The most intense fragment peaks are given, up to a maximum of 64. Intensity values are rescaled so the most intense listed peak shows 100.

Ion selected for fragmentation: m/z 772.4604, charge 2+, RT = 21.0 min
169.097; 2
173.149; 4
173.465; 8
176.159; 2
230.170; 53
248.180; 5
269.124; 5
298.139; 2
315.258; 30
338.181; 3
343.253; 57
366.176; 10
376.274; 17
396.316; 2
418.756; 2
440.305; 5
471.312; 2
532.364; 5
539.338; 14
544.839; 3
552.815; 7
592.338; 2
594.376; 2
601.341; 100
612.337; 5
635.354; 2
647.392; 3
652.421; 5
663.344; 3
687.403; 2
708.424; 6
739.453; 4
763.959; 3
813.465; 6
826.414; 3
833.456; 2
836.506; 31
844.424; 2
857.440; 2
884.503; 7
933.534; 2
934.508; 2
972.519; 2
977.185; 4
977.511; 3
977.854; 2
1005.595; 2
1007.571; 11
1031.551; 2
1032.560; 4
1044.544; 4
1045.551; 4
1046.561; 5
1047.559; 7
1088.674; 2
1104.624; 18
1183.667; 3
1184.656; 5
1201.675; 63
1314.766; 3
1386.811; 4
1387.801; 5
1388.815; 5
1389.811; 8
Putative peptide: [TMT6plex]-LPPGNPSLYK[TMT6plex] (confidence 90%)
Precursor error: -7.3 ppm | Matched intensity: 76% | From protein: Dolichyl-phosphate-mannose--protein mannosyltransferase (CTHT_0008630, G0S039) | Position in protein: 527-536 | Measured neutral mass: 1542.906 Da | Residues whose order the peaks leave open: none
Interpreted peaks:
m/z 230.170: intact tag
m/z 269.124: PGN internal
m/z 315.258: a1
m/z 343.253: b1
m/z 366.176: PPGN internal
m/z 376.274: y1
m/z 418.756: y5^2
m/z 440.305: b2
m/z 539.338: y2
m/z 552.815: y8^2
m/z 592.338: y9-H2O^2
m/z 594.376: b4
m/z 601.341: y9^2
m/z 652.421: y3
m/z 708.424: b5
m/z 739.453: y4
m/z 763.959: precursor-NH3^2
m/z 836.506: y5
m/z 1005.595: b8
m/z 1007.571: y7
m/z 1104.624: y8
m/z 1183.667: y9-H2O
m/z 1184.656: y9-NH3
m/z 1201.675: y9

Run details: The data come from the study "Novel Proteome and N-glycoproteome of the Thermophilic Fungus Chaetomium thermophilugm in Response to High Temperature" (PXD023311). Taxonomy: Thermochaetoides thermophila. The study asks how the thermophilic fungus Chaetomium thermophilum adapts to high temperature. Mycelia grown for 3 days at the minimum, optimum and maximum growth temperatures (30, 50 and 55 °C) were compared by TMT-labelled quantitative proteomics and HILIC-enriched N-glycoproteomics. Conditions of this sample: strain: CGMCC 3.17990; material: mycelium; medium: CCM medium; time: 3 days growth; temperature: 30, 50 and 55 °C mixed in one TMT set; fraction: 6. For digestion, trypsin was used. Mass spectrometer Q Exactive Plus, fragmentation HCD.